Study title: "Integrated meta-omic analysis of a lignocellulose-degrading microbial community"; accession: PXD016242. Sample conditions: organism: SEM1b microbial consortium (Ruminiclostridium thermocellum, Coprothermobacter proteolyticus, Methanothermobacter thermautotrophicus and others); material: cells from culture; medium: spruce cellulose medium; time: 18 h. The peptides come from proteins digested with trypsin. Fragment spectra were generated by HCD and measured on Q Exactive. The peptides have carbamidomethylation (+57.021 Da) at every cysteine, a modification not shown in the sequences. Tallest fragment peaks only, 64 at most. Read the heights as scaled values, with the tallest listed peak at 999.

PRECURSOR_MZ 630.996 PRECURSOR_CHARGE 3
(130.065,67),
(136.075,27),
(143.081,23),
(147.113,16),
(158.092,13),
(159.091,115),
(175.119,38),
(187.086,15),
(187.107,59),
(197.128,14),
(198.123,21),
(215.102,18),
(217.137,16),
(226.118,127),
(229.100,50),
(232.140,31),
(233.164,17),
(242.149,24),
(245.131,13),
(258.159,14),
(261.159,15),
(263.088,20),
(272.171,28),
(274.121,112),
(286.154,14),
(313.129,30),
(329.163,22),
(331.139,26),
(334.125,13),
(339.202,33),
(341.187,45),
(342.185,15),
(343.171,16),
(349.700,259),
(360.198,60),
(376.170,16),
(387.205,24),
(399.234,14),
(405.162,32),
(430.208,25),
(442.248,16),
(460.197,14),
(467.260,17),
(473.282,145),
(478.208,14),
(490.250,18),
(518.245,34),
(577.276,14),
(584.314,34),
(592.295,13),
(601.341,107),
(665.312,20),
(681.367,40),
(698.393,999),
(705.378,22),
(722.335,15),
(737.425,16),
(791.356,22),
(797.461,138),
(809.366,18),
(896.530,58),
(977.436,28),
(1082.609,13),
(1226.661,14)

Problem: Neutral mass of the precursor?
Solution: With 1.00728 as the proton mass, (m/z − 1.00728) × 3 = 1889.966 Da.

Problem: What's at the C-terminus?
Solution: Arginine [R].

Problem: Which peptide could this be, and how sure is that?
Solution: {"AAMMLFGSWVVPQIQGR": "very high"}

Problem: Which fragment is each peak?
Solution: b2 at 143.081 | y1-NH3 at 158.092 | imm. W at 159.091 | y1 at 175.119 | VP internal at 197.128 | PQ-CO internal at 198.123 | ML-CO internal at 217.137 | PQ internal at 226.118 | y2 at 232.140 | LF-CO internal at 233.164 | QI internal at 242.149 | ML internal at 245.131 | WV-CO internal at 258.159 | LF internal at 261.159 | MM internal at 263.088 | b3 at 274.121 | WV internal at 286.154 | GSW-H2O internal at 313.129 | GSW internal at 331.139 | AMM internal at 334.125 | PQI internal at 339.202 | y6-NH3++ at 341.187 | y3-H2O at 342.185 | y3-NH3 at 343.171 | y6++ at 349.700 | y3 at 360.198 | MML internal at 376.170 | y7++ at 399.234 | b4 at 405.162 | GSWV internal at 430.208 | PQIQ internal at 467.260 | y4 at 473.282 | FGSW internal at 478.208 | a5 at 490.250 | b5 at 518.245 | y5-NH3 at 584.314 | y5 at 601.341 | b6 at 665.312 | y6-NH3 at 681.367 | y6 at 698.393 | b7 at 722.335 | b8-H2O at 791.356 | y7 at 797.461 | b8 at 809.366 | y8 at 896.530 | b9-H2O at 977.436 | y9 at 1082.609 | y11 at 1226.661

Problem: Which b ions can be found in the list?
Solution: b2, b3, b4, b5, b6, b7 and b8.

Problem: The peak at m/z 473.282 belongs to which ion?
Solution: m/z 473.282 = y4; the last 4 residues (IQGR), charge 1+.

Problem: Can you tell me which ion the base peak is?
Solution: Peak at m/z 698.393, assigned y6: the last 6 residues (PQIQGR), charge 1+.